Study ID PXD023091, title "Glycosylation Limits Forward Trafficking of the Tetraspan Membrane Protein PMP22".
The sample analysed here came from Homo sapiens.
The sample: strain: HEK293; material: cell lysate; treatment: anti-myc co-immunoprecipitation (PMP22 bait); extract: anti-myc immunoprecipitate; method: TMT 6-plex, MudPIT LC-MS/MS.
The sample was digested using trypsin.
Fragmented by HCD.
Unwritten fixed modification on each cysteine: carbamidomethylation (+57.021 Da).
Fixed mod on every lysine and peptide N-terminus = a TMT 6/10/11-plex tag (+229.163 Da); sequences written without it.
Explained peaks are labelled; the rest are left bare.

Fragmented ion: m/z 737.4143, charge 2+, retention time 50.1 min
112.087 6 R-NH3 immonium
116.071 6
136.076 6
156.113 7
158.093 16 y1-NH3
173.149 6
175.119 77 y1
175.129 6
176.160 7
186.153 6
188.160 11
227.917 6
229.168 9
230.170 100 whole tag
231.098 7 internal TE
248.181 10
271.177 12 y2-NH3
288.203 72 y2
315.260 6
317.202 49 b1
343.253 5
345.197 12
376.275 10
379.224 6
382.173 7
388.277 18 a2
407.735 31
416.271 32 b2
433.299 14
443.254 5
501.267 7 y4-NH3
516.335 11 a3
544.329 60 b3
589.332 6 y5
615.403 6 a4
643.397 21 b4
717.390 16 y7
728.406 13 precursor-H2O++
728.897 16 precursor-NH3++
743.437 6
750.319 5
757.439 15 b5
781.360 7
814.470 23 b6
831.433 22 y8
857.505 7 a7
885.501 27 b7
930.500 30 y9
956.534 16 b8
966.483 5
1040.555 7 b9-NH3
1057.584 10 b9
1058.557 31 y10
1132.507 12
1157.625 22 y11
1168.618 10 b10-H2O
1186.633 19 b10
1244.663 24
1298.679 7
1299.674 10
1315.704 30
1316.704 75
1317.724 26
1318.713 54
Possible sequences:
#1 SVQVNGAATELR (prob. 0.99)
Mods: only the fixed ones
Calculated mass: 1472.8150 Da
Bonds covered: 11 of 11
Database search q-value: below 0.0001
Protein match: La-related protein 4B (LARP4B, Q92615)
Location: 635-646
Order not shown by the fragments: none